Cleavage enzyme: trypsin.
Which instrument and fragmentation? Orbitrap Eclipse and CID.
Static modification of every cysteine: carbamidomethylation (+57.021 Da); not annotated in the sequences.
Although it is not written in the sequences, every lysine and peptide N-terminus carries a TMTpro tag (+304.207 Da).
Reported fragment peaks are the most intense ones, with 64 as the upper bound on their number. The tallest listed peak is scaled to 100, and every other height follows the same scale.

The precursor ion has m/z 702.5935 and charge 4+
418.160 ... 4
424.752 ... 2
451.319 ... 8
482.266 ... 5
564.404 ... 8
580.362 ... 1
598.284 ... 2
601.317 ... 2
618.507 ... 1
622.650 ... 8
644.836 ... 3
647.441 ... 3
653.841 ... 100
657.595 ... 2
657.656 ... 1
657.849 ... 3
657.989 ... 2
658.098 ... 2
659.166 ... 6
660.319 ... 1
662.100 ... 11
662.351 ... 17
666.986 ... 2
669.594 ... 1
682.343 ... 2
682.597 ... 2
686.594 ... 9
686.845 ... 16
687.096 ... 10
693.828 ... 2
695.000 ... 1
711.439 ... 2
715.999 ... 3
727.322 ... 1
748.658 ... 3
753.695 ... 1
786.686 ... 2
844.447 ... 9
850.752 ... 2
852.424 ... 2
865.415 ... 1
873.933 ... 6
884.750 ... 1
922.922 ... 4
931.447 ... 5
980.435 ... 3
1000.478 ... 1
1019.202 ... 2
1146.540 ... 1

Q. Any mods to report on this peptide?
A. Yes. To be listed: phosphorylation on S5 and oxidation on M15.

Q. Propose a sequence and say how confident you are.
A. ENVQS[Phospho]PRYLEEDDHM[Oxidation]IK, confident

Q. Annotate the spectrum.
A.
ion	m/z
y1	451.319
y2	564.404
y3	711.439
y4²⁺	424.752
y5²⁺	482.266
y12³⁺	622.650
b11²⁺	865.415
b12²⁺	922.922
b13²⁺	980.435
b15³⁺	748.658
y3-CH4SO	647.441
b5-H3PO4	844.447
b12-H3PO4²⁺	873.933
b13-H3PO4²⁺	931.447
p-CH4SO⁴⁺	686.594
p-CH4SO⁴⁺ M+1	686.845
p-CH4SO⁴⁺ M+2	687.096

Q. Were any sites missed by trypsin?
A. Count: 1. Location: after R7.